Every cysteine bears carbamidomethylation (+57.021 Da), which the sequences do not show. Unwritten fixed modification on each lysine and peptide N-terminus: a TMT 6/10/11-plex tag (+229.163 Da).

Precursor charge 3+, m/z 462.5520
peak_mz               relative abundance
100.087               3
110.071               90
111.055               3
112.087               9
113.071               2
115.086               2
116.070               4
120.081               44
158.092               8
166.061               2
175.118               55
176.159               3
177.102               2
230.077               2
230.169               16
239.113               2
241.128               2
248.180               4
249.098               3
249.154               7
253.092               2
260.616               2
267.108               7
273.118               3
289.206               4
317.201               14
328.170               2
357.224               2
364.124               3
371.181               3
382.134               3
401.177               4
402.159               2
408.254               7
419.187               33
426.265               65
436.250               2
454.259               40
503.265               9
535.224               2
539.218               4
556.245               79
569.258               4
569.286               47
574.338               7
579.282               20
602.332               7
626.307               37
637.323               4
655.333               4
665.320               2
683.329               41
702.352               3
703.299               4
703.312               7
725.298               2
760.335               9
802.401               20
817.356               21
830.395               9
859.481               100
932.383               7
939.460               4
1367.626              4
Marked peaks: 110.071 is imm(H), 112.087 is imm(R-NH3), 120.081 is imm(F), 158.092 is y1-NH3, 175.118 is y1, 230.077 is internal DGG, 230.169 is whole tag, 239.113 is internal HE-CO, 249.098 is internal HE-H2O, 253.092 is internal HD, 267.108 is internal HE, 273.118 is y2-NH3, 289.206 is a1, 317.201 is b1, 364.124 is internal HED-H2O, 382.134 is internal HED, 401.177 is y3-H2O, 402.159 is y3-NH3, 419.187 is y3, 426.265 is a2, 436.250 is b2-H2O, 454.259 is b2, 535.224 is y9 2+, 539.218 is y4-NH3, 556.245 is y4, 569.286 is b3, 626.307 is b4, 655.333 is a5, 665.320 is b5-H2O, 683.329 is b5, 703.312 is y5, 760.335 is y6, 802.401 is a6, 817.356 is y7, 830.395 is b6, 932.383 is y8
Call: SHDGGFHEDR (confidence 0.99)
Precursor mass error: +1.4 ppm
Explained intensity: 76%
Cleavages seen: 8 of 9
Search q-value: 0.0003

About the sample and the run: Taxon: Nematostella vectensis. Proteolysis was carried out with trypsin. MS used: Q Exactive.